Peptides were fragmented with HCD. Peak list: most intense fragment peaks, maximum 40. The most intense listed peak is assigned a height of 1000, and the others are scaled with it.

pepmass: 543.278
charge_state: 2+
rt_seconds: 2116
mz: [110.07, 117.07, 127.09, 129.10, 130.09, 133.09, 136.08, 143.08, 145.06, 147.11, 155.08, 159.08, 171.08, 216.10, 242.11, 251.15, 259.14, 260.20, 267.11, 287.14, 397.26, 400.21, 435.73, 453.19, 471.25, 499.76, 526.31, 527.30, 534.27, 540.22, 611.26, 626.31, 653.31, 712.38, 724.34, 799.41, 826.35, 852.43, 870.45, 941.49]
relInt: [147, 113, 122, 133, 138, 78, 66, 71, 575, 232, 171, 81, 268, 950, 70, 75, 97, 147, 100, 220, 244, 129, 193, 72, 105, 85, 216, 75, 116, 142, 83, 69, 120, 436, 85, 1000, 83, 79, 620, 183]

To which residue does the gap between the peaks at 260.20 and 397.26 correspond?
A gap of 137.06 fits histidine (H), residue mass 137.06.

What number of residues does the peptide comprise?
10 residues in total.

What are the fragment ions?
* 147.11 = y1
* 260.20 = y2
* 397.26 = y3
* 712.38 = y5
* 799.41 = y6
* 400.21 = y6²⁺
* 870.45 = y7
* 435.73 = y7²⁺
* 941.49 = y8
* 471.25 = y8²⁺
* 499.76 = y9²⁺
* 145.06 = b2
* 216.10 = b3
* 287.14 = b4
* 826.35 = b8
* 129.10 = y1-H2O
* 130.09 = y1-NH3
* 852.43 = y7-H2O
* 117.07 = a2
* 259.14 = a4
* 534.27 = prec-H2O²⁺
* 143.08 = int. AA
* 159.08 = int. AS
* 251.15 = int. HI
* 267.11 = int. EH
* 453.19 = int. WEH
* 540.22 = int. SWEH
* 110.07 = H immonium

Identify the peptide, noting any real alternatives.
1. SGAASWEHIK: 99%

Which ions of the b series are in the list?
b2, b3, b4 and b8.

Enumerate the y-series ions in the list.
y1, y2, y3, y5, y6, y7, y8 and y9.